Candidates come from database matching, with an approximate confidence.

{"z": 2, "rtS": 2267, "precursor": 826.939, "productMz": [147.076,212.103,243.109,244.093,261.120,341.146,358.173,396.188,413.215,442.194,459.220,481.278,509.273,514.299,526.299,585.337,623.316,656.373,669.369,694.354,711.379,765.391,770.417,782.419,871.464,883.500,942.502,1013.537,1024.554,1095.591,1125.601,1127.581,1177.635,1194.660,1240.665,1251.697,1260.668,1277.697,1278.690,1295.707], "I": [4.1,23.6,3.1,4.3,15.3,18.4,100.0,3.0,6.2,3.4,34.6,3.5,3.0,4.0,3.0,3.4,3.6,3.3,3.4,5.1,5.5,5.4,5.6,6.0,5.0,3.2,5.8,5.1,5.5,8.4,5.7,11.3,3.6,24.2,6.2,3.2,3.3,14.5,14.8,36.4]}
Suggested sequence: AVGNALNAAKNAVTPNQ
Confidence: high, 99%
PTMs: none
Formula: C69H117N23O24
Theoretical neutral mass: 1651.8642 Da
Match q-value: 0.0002
Order not shown by the fragments: A1-A5, K10-N11
Peak identities:
ion	m/z
y1	147.076
y2	261.120
y3	358.173
y4	459.220
y8	871.464
y9	942.502
y10	1013.537
y11	1127.581
y12	1240.665
b5	413.215
b6	526.299
b8	711.379
b9	782.419
b11	1024.554
b12	1095.591
b13	1194.660
b14	1295.707
y2-H2O	243.109
y2-NH3	244.093
y3-NH3	341.146
y4-NH3	442.194
b5-NH3	396.188
b6-NH3	509.273
b7-NH3	623.316
b8-NH3	694.354
b9-NH3	765.391
b13-NH3	1177.635
b14-H2O	1277.697
b14-NH3	1278.690
int. PN	212.103

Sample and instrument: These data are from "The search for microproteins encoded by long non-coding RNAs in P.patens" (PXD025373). The sample is from Physcomitrium patens. Recorded for this sample: material: gametophore; extract: endogenous peptides. Measurement was carried out with no protease digestion. Instrument = Q Exactive HF; fragmentation = HCD.